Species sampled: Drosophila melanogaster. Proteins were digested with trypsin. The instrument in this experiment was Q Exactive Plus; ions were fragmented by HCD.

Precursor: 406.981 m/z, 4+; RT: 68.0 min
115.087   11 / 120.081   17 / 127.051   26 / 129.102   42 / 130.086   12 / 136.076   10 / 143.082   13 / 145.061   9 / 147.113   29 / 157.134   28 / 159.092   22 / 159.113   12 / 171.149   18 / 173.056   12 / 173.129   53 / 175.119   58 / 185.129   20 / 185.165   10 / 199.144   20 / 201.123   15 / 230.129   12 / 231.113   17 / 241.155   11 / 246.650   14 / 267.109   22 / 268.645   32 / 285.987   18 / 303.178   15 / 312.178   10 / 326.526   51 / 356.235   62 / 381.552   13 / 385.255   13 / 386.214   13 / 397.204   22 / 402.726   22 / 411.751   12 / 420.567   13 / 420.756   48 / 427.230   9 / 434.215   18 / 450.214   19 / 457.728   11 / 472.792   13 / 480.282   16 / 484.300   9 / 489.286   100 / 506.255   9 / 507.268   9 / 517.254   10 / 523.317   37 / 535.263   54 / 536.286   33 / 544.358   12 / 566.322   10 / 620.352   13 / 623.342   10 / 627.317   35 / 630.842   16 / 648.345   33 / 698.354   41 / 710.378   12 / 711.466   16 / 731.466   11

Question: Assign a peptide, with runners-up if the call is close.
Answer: RYNTLHEPLGIRR (secure, 99%)

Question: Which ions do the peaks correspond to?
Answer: 136.076 [imm Y], 175.119 [y1], 326.526 [y8^3+], 356.235 [y6^2+], 402.726 [prec-NH3^4+], 411.751 [y7-H2O^2+], 420.756 [y7^2+], 434.215 [b3], 457.728 [b7^2+], 480.282 [y8-H2O^2+], 484.300 [y4-NH3], 489.286 [y8^2+], 506.255 [b8^2+], 507.268 [a4], 517.254 [b4-H2O], 535.263 [b4], 620.352 [a5], 648.345 [b5], 711.466 [y6]